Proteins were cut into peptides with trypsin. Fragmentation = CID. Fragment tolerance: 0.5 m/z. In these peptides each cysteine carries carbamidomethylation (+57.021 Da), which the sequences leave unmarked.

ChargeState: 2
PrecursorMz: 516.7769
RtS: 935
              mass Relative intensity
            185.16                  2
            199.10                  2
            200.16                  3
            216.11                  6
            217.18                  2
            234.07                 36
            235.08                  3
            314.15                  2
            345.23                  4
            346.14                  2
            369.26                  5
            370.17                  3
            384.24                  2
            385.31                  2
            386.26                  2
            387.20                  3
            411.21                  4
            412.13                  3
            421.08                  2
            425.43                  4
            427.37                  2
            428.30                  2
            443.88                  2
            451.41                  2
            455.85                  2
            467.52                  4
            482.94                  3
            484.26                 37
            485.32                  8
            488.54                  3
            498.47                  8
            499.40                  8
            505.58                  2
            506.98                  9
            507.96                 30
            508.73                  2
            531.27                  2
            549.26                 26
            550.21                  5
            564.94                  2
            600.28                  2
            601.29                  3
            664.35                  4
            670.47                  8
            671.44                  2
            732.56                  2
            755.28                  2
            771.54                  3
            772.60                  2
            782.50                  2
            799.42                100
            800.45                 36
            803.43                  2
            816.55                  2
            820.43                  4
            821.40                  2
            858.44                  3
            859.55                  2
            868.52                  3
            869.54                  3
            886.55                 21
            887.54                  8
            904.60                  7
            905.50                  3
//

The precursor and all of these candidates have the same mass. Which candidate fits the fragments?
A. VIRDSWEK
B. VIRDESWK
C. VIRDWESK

Choose C, VIRDWESK. Tally of matched b and y ions: 8 for A, 8 for B and 11 for C.

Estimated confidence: confident
Peaks accounted for:
mz,ion
234.07,y2
549.26,y4
664.35,y5
820.43,y6
369.26,b3
484.26,b4
670.47,b5
799.42,b6
886.55,b7
216.11,y2-H2O
345.23,y3-H2O
868.52,b7-H2O
185.16,a2
858.44,a7
507.96,precursor-H2O^2+
485.32,b4 isotope
550.21,y4 isotope
671.44,b5 isotope
800.45,b6 isotope
821.40,y6 isotope
887.54,b7 isotope